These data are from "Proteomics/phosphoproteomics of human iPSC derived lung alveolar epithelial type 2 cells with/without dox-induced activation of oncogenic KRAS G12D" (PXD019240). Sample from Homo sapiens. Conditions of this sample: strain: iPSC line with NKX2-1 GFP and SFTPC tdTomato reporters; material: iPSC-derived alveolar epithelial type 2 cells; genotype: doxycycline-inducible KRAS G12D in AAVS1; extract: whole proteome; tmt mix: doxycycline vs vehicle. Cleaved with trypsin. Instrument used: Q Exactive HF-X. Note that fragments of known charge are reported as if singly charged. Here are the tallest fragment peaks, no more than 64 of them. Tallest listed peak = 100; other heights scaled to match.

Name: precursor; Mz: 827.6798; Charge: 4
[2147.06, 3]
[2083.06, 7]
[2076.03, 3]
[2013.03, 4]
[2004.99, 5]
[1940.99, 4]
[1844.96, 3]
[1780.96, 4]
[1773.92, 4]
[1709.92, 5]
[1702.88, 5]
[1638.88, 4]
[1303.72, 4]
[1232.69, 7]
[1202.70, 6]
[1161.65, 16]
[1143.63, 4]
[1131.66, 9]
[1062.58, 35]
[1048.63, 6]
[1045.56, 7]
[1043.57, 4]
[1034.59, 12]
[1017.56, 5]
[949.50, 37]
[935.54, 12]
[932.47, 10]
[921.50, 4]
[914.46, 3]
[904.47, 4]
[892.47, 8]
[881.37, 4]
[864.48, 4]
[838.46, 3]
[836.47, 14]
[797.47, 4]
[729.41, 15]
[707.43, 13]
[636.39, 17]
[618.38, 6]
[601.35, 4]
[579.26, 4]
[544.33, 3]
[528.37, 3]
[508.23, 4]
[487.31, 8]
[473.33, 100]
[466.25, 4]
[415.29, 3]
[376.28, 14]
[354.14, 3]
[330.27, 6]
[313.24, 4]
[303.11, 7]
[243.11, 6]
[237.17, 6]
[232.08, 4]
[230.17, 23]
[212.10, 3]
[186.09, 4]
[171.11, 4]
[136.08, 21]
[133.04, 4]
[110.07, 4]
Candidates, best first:
1. K[TMT6plex]EGGQYGLVAAC[Carbamidomethyl]AAGGQGHAM[Oxidation]IVEAYPK[TMT6plex] [0.95]
Elemental formula: C139[13C]8H233N37[15N]2O43S2 | Precursor error: +0.2 ppm | Taxon: Homo sapiens | Order not fixed by the main ion series: K1-E2, G15-M21
Ions assigned:
[2147.06, 3] y19
[2083.06, 7] y19-CH4SO
[2076.03, 3] y18
[2013.03, 4] none
[2004.99, 5] y17
[1940.99, 4] y17-CH4SO
[1844.96, 3] y16
[1780.96, 4] y16-CH4SO
[1773.92, 4] y15
[1709.92, 5] y15-CH4SO
[1702.88, 5] y14
[1638.88, 4] y14-CH4SO
[1303.72, 4] b11
[1232.69, 7] b10
[1202.70, 6] y9-CH4SO
[1161.65, 16] b9
[1143.63, 4] b9-H2O
[1131.66, 9] y8-CH4SO
[1062.58, 35] b8
[1048.63, 6] y7
[1045.56, 7] b8-NH3
[1043.57, 4] none
[1034.59, 12] a8
[1017.56, 5] none
[949.50, 37] b7
[935.54, 12] y6
[932.47, 10] b7-NH3
[921.50, 4] a7
[914.46, 3] none
[904.47, 4] none
[892.47, 8] b6
[881.37, 4] none
[864.48, 4] a6
[838.46, 3] none
[836.47, 14] y5
[797.47, 4] none
[729.41, 15] b5
[707.43, 13] y4
[636.39, 17] y3
[618.38, 6] y3-H2O
[601.35, 4] b4
[579.26, 4] none
[544.33, 3] b3
[528.37, 3] none
[508.23, 4] none
[487.31, 8] b2
[473.33, 100] y2
[466.25, 4] b7-H2O²⁺
[415.29, 3] none
[376.28, 14] y1
[354.14, 3] none
[330.27, 6] a1
[313.24, 4] none
[303.11, 7] int. AAC[Carbamidomethyl]
[243.11, 6] int. GGQ
[237.17, 6] y2²⁺
[232.08, 4] int. AC[Carbamidomethyl]
[230.17, 23] whole tag
[212.10, 3] none
[186.09, 4] int. GQ
[171.11, 4] int. GL
[136.08, 21] imm. Y
[133.04, 4] imm. C(cam)
[110.07, 4] imm. H